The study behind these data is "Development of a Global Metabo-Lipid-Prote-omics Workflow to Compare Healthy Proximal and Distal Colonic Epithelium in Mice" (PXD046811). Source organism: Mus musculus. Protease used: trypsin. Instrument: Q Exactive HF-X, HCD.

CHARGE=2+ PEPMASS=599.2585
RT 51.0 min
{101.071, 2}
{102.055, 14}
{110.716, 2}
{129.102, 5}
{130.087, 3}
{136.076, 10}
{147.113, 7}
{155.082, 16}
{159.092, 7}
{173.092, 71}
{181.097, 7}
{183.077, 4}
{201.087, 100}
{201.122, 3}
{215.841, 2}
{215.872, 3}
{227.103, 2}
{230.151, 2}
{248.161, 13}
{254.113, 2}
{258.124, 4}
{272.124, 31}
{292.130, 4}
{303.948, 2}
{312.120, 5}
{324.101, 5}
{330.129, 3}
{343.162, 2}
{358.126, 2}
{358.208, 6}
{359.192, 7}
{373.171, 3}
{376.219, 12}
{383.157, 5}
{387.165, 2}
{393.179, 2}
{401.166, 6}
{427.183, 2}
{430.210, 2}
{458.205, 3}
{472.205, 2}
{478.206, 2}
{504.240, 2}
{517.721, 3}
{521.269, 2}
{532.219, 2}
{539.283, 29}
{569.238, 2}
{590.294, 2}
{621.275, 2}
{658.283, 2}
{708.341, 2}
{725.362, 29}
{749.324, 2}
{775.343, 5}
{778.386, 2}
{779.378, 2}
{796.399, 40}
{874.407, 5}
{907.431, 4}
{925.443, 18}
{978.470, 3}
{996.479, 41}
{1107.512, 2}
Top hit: YC[Carbamidomethyl]VTC[Carbamidomethyl]HETK [85%]
Modified residues: carbamidomethylation on C2 and carbamidomethylation on C5
Precursor error: +5.9 ppm
Explained intensity: 14%
Bond coverage: 5 of 8
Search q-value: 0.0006
Neutral mass: 1196.502 Da
Specificity: one end was not made by the enzyme
Order not shown by the fragments: T4-E7
Annotation: 102.06 is immonium E | 129.10 is y1-H2O | 130.09 is y1-NH3 | 136.08 is immonium Y | 147.11 is y1 | 230.15 is y2-H2O | 248.16 is y2 | 324.10 is b2 | 359.19 is y3-H2O | 517.72 is y8²⁺ | 775.34 is y6 | 874.41 is y7